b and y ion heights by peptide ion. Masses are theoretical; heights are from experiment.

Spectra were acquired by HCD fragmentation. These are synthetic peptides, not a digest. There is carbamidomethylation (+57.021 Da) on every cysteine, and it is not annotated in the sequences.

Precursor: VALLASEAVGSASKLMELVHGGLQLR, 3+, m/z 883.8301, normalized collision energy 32
{171.113, 52} = b2
{175.119, 29} = y1
{284.197, 100} = b3
{288.203, 4} = y2
{390.727, 22} = y7^2+
{397.281, 20} = b4
{468.318, 14} = b5
{586.367, 8} = y5
{643.389, 60} = y6
{683.387, 7} = y12^2+
{684.393, 16} = b7
{699.404, 7} = b15^2+
{747.435, 6} = y13^2+
{755.430, 12} = b8
{780.448, 76} = y7
{790.951, 14} = y14^2+
{826.469, 17} = y15^2+
{829.445, 6} = b17^2+
{869.985, 20} = y16^2+
{879.516, 25} = y8
{898.496, 93} = y17^2+
{948.030, 58} = y18^2+
{983.549, 59} = y19^2+
{1048.070, 36} = y20^2+
{1091.586, 87} = y21^2+
{1121.643, 20} = y10
{1127.105, 90} = y22^2+
{1183.647, 42} = y23^2+
{1252.683, 26} = y11
{1365.767, 17} = y12

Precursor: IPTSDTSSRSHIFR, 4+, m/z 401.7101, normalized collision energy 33
{175.119, 50} = y1
{211.144, 5} = b2
{286.669, 2} = y4^2+
{322.187, 20} = y2
{431.550, 3} = y11^3+
{435.271, 11} = y3
{451.751, 17} = y7^2+
{465.232, 2} = y12^3+
{495.267, 28} = y8^2+
{497.583, 4} = y13^3+
{514.251, 3} = b5
{545.791, 80} = y9^2+
{572.330, 4} = y4
{603.305, 54} = y10^2+
{646.821, 100} = y11^2+
{659.362, 8} = y5
{697.345, 93} = y12^2+
{702.330, 9} = b7

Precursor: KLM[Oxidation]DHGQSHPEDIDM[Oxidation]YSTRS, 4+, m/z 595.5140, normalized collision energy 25
{106.050, 7} = y1
{225.619, 3} = y4^2+
{262.151, 2} = y2
{307.151, 12} = y5^2+
{321.157, 3} = b5^2+
{349.668, 1} = b6^2+
{363.199, 21} = y3
{380.668, 28} = y6^2+
{389.222, 1} = b3
{413.697, 2} = b7^2+
{426.196, 5} = b11^3+
{438.182, 13} = y7^2+
{450.231, 81} = y4
{464.538, 13} = b12^3+
{494.724, 1} = y8^2+
{502.233, 4} = b13^3+
{504.249, 3} = b4
{525.743, 15} = b9^2+
{540.575, 64} = b14^3+
{589.587, 100} = b15^3+
{613.294, 63} = y5
{638.791, 2} = b11^2+
{641.308, 1} = b5
{643.942, 2} = b16^3+
{665.285, 12} = y11^2+
{672.952, 6} = b17^3+
{696.304, 13} = b12^2+
{752.846, 14} = b13^2+
{760.329, 8} = y6
{810.360, 46} = b14^2+
{841.360, 2} = y14^2+
{875.356, 6} = y7
{883.877, 34} = b15^2+
{965.409, 2} = b16^2+
{1050.479, 1} = b9

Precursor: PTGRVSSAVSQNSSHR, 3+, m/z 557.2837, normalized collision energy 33
{175.119, 28} = y1
{364.675, 17} = y6^2+
{378.704, 60} = b8^2+
{408.191, 44} = y7^2+
{428.238, 27} = b9^2+
{471.754, 15} = b10^2+
{486.242, 27} = y4
{600.285, 86} = y5
{728.343, 29} = y6
{756.400, 100} = b8
{786.896, 35} = y15^2+
{815.375, 77} = y7
{855.468, 44} = b9
{942.500, 20} = b10

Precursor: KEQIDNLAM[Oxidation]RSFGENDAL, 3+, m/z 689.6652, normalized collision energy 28
{132.102, 44} = y1
{203.139, 20} = y2
{364.682, 3} = b6^2+
{386.203, 3} = b3
{421.224, 6} = b7^2+
{456.743, 5} = b8^2+
{499.287, 4} = b4
{608.311, 8} = b10^2+
{614.314, 11} = b5
{651.827, 8} = b11^2+
{725.361, 21} = b12^2+
{728.357, 23} = b6
{753.872, 11} = b13^2+
{818.393, 42} = b14^2+
{841.441, 15} = b7
{875.415, 14} = b15^2+
{912.479, 6} = b8
{932.928, 100} = b16^2+
{968.447, 39} = b17^2+
{969.947, 6} = y17^2+

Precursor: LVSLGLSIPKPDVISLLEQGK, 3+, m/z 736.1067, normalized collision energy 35
{147.113, 47} = y1
{204.134, 37} = y2
{213.160, 100} = b2
{300.192, 44} = b3
{332.193, 29} = y3
{461.235, 30} = y4
{553.353, 14} = b11^2+
{574.320, 39} = y5
{599.838, 19} = y11^2+
{687.404, 14} = y6
{712.411, 52} = y13^2+
{774.436, 39} = y7
{897.522, 65} = y17^2+
{997.580, 55} = y19^2+
{1198.668, 71} = y11
{1423.816, 57} = y13

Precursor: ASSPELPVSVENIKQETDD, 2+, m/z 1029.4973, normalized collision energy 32
{159.076, 2} = b2
{249.072, 7} = y2
{343.161, 6} = b4
{350.119, 5} = y3
{472.204, 34} = b5
{585.288, 28} = b6
{607.221, 7} = y5
{735.316, 60} = y6
{737.357, 15} = y13^2+
{781.409, 7} = b8
{793.899, 10} = y14^2+
{848.400, 14} = y7
{868.441, 4} = b9
{906.947, 22} = y16^2+
{962.443, 23} = y8
{967.509, 2} = b10
{1091.485, 23} = y9
{1190.554, 11} = y10
{1277.586, 31} = y11
{1376.654, 6} = y12
{1473.707, 100} = y13
{1586.791, 5} = y14

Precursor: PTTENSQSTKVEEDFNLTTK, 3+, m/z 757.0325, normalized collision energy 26
{147.113, 9} = y1
{199.108, 22} = b2
{248.160, 11} = y2
{300.155, 3} = b3
{349.208, 7} = y3
{429.198, 3} = b4
{576.335, 3} = y5
{587.291, 14} = b11^2+
{651.812, 3} = b12^2+
{662.343, 3} = y11^2+
{723.404, 10} = y6
{756.383, 100} = y13^2+
{773.847, 7} = b14^2+
{838.430, 8} = y7
{863.928, 15} = y15^2+
{904.403, 3} = b16^2+
{920.950, 17} = y16^2+
{946.411, 4} = b9
{960.945, 8} = b17^2+
{967.473, 14} = y8
{985.471, 19} = y17^2+
{1011.469, 3} = b18^2+
{1035.995, 65} = y18^2+
{1086.519, 42} = y19^2+
{1096.516, 18} = y9
{1195.584, 12} = y10

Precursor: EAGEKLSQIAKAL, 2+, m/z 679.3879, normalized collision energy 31
{132.102, 8} = y1
{201.087, 15} = b2
{203.139, 20} = y2
{258.108, 11} = b3
{331.234, 78} = y3
{387.151, 14} = b4
{402.271, 32} = y4
{422.214, 8} = b8^2+
{478.756, 6} = b9^2+
{486.316, 7} = y9^2+
{515.246, 8} = b5
{515.355, 8} = y5
{550.837, 3} = y10^2+
{578.322, 6} = b11^2+
{579.348, 13} = y11^2+
{613.841, 100} = b12^2+
{614.867, 15} = y12^2+
{628.330, 31} = b6
{715.362, 14} = b7
{730.446, 23} = y7
{956.505, 46} = b9
{971.625, 16} = y9
{1027.542, 85} = b10
{1155.637, 8} = b11
{1157.689, 8} = y11

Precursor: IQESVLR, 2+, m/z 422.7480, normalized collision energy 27
{175.119, 7} = y1
{237.655, 1} = y4^2+
{242.150, 22} = b2
{288.203, 9} = y2
{302.177, 1} = y5^2+
{366.206, 5} = y6^2+
{371.193, 2} = b3
{387.271, 3} = y3
{458.225, 1} = b4
{474.303, 23} = y4
{557.293, 1} = b5
{603.346, 100} = y5
{731.405, 34} = y6

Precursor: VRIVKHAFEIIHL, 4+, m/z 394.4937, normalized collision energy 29
{132.102, 15} = y1
{245.166, 4} = b6^3+
{248.168, 3} = y4^2+
{256.177, 18} = b2
{269.161, 100} = y2
{317.868, 2} = b8^3+
{360.882, 9} = b9^3+
{367.245, 17} = b6^2+
{369.261, 17} = b3
{382.245, 49} = y3
{402.764, 71} = b7^2+
{436.271, 3} = b11^3+
{476.298, 27} = b8^2+
{490.272, 5} = y8^2+
{492.633, 3} = y12^3+
{495.329, 24} = y4
{540.819, 52} = b9^2+
{554.319, 2} = y9^2+
{596.424, 13} = b5
{597.361, 29} = b10^2+
{624.372, 17} = y5
{653.903, 4} = b11^2+
{733.483, 2} = b6
{771.440, 2} = y6
{804.520, 1} = b7
{842.477, 2} = y7